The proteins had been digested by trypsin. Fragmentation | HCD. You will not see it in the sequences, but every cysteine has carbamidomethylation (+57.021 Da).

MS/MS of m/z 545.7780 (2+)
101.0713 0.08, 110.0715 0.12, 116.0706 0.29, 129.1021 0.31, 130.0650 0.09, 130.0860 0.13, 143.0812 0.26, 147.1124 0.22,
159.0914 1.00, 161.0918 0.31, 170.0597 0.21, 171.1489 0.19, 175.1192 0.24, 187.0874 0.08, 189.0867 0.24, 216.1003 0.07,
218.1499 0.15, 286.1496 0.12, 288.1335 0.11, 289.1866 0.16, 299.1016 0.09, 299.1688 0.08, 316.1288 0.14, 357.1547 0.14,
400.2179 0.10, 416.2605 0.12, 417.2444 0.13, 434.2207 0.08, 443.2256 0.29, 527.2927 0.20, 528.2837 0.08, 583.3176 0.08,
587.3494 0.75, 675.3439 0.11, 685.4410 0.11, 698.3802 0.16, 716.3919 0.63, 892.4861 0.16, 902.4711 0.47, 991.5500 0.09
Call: STWEGIQAAK, high, 99%
Modified residues: none
Elemental formula: C48H75N13O16
Monoisotopic mass: 1089.5455 Da
Intensity explained: 70%
Bond coverage: 7 of 9
Identified fragments: imm(W) 159.0914 | y(6) 587.3494 | y(7) 716.3919 | y(8) 902.4711 | a(2) 161.0918 | y(1)-H2O 129.1021 | y(8)-NH3^2 443.2256 | int. AA 143.0812 | b(2) 189.0867 | y(1) 147.1124 | y(7)-H2O 698.3802 | y(3) 289.1866 | y(2) 218.1499 | int. WE 316.1288 | b(3)-H2O 357.1547 | y(1)-NH3 130.0860 | y(4) 417.2444 | int. TW 288.1335 | y(4)-NH3 400.2179 | int. GIQ 299.1688 | imm(Q) 101.0713